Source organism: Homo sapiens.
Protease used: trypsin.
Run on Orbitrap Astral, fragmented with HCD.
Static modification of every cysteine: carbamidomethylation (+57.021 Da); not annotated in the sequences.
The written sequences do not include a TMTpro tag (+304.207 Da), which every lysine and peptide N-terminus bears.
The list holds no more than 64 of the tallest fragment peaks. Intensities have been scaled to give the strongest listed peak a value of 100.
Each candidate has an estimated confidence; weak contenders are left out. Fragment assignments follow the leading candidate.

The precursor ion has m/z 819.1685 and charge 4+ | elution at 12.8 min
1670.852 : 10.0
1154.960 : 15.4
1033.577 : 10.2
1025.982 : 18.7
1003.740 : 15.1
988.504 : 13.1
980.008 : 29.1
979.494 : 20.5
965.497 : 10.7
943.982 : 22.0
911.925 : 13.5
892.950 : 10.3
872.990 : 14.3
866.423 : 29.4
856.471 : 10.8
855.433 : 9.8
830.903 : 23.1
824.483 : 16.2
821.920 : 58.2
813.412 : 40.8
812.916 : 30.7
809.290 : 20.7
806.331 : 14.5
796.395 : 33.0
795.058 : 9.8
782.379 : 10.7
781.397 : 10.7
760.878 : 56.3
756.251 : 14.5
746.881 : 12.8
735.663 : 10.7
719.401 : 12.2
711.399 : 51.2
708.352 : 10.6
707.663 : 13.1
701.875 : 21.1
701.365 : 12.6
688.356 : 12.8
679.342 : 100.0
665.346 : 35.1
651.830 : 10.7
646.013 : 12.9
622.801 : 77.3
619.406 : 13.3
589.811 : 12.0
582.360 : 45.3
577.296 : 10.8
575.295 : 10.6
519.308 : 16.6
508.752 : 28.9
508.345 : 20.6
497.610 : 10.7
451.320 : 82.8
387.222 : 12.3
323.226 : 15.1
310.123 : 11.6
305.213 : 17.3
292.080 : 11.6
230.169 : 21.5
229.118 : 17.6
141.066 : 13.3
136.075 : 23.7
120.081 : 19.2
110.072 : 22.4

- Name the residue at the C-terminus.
  K, lysine.

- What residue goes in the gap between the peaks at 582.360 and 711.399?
  The peaks are 129.039 apart, matching glutamate (E) with residue mass 129.043.

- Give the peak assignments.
  110.072 H immonium
136.075 Y immonium
229.118 int(ID)
305.213 cleaved tag
451.320 y1
508.752 b7++
582.360 y2
622.801 b9++
679.342 b10++
711.399 y3
719.401 b5
760.878 b11++
796.395 b12++
824.483 y4
856.471 b6
911.925 b14++
1025.982 b16++

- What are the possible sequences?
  {"TAANGHCIDIYACALDQTGLLEMK": 0.99}

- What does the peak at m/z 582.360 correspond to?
  m/z 582.360 corresponds to y2, i.e. the last 2 residues (MK), charge 1+.

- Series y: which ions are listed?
  y1, y2, y3 and y4.

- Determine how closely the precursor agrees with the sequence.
  Referenced to the computed m/z of 819.1695, the error is -1.2 ppm.